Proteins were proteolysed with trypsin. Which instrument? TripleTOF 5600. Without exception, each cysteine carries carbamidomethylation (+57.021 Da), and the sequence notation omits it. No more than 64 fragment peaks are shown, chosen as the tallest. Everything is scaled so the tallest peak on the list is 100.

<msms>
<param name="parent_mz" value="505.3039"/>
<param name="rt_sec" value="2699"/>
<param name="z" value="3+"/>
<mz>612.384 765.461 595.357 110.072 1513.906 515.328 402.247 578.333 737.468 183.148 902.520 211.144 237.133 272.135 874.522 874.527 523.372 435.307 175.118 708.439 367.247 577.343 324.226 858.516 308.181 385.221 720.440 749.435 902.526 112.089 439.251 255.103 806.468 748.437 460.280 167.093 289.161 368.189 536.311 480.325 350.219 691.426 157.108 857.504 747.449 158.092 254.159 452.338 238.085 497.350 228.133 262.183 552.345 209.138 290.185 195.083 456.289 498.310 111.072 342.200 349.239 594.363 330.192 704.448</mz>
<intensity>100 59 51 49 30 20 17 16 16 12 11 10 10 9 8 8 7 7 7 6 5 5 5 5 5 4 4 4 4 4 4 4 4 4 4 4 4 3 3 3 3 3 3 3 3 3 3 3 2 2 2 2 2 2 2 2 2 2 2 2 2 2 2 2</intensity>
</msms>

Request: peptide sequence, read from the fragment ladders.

Given a precursor m/z of 505.3039 and a charge of 3+, the neutral mass equals 1512.890 Da.

The y series is read from the C-terminus and starts from water plus a proton (19.018):
y1 175.118: +156.100 = R
y2 289.161: +114.043 = N
y3 402.247: +113.086 = L/I
y4 515.328: +113.081 = L/I
y5 612.384: +97.056 = P
y6 749.435: +137.051 = H
y7 806.468: +57.033 = G
From the final y ion to the whole peptide (MH+): 707.43 = an open gap

b fragments, read from the N-terminus, starting with one proton (1.007):
b2 254.159: +253.152 = possibly P + R (order not shown)
b3 367.247: +113.088 = L/I
b4 480.325: +113.078 = L/I
b5 595.357: +115.032 = D
b6 708.439: +113.082 = L/I
b7 765.461: +57.022 = G
b8 902.520: +137.059 = H

Together the steps give (253.152 Da)LLDLGHPLLNR, with each open stretch written as its mass. L stands for leucine or isoleucine, which have the same mass.

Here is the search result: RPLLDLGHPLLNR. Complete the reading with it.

Gap 253.152 -> RP (253.154)
Total: 1512.889 Da calculated, 1512.890 Da from the precursor.

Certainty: very strong
What each peak is:
m/z 175.118: y1
m/z 289.161: y2
m/z 402.247: y3
m/z 515.328: y4
m/z 612.384: y5
m/z 749.435: y6
m/z 806.468: y7
m/z 460.280: y8^2
m/z 254.159: b2
m/z 367.247: b3
m/z 480.325: b4
m/z 595.357: b5
m/z 708.439: b6
m/z 765.461: b7
m/z 902.520: b8
m/z 157.108: y1-18
m/z 158.092: y1-17
m/z 272.135: y2-17
m/z 385.221: y3-17
m/z 498.310: y4-17
m/z 237.133: b2-17
m/z 349.239: b3-18
m/z 350.219: b3-17
m/z 577.343: b5-18
m/z 578.333: b5-17
m/z 691.426: b6-17
m/z 747.449: b7-18
m/z 748.437: b7-17
m/z 737.468: a7
m/z 874.522: a8
m/z 183.148: internal PL-28
m/z 211.144: internal PL
m/z 228.133: internal LN
m/z 324.226: internal PLL
m/z 342.200: internal LLD
m/z 439.251: internal PLLD
m/z 110.072: H immonium